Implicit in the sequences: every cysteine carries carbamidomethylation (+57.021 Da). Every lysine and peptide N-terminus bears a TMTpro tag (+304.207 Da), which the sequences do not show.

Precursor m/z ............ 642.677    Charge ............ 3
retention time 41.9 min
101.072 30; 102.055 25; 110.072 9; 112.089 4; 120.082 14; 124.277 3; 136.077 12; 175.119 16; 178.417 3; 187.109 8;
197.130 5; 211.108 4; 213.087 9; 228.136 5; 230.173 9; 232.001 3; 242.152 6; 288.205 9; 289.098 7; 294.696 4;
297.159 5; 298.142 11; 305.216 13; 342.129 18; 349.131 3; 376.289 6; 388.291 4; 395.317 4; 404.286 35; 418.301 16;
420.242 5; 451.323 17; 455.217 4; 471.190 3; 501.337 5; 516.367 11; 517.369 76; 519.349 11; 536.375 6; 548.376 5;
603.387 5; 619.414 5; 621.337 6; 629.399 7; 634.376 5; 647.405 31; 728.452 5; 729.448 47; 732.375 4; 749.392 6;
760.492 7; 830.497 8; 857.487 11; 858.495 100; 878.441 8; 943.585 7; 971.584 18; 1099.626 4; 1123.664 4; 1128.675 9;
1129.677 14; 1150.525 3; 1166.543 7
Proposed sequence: LTQICQEQGFEIR
Reliability: very high, 99%
Close rivals: none
Modified residues: only the fixed ones
Matched intensity: 29%
Bond coverage: 9 of 12
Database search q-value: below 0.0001
Protein: Transmembrane protein 266 (Tmem266, Q8BZB3)
Location: 248-260
Fragment matches:
101.072 30 imm(Q); 102.055 25 imm(E); 110.072 9 none; 112.089 4 imm(R-NH3); 120.082 14 imm(F); 124.277 3 none; 136.077 12 none; 175.119 16 y(1); 178.417 3 none; 187.109 8 none;
197.130 5 none; 211.108 4 none; 213.087 9 none; 228.136 5 none; 230.173 9 none; 232.001 3 none; 242.152 6 none; 288.205 9 y(2); 289.098 7 none; 294.696 4 none;
297.159 5 none; 298.142 11 none; 305.216 13 cleaved tag; 342.129 18 none; 349.131 3 none; 376.289 6 none; 388.291 4 none; 395.317 4 none; 404.286 35 none; 418.301 16 b(1);
420.242 5 none; 451.323 17 none; 455.217 4 none; 471.190 3 none; 501.337 5 b(2)-H2O; 516.367 11 none; 517.369 76 none; 519.349 11 b(2); 536.375 6 none; 548.376 5 none;
603.387 5 none; 619.414 5 a(3); 621.337 6 y(5); 629.399 7 b(3)-H2O; 634.376 5 none; 647.405 31 b(3); 728.452 5 none; 729.448 47 none; 732.375 4 y(6)-NH3; 749.392 6 y(6);
760.492 7 b(4); 830.497 8 none; 857.487 11 none; 858.495 100 none; 878.441 8 y(7); 943.585 7 none; 971.584 18 none; 1099.626 4 none; 1123.664 4 none; 1128.675 9 none;
1129.677 14 none; 1150.525 3 none; 1166.543 7 y(9)

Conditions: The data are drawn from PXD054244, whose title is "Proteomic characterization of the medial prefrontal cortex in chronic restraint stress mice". Sampled organism(s): Mus musculus. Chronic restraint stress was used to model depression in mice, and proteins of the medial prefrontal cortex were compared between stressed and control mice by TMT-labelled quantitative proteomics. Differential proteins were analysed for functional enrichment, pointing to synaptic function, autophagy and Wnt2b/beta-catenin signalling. Experimental condition: material: medial prefrontal cortex. Enzyme: trypsin. Mass spectrometer: Orbitrap Fusion Lumos.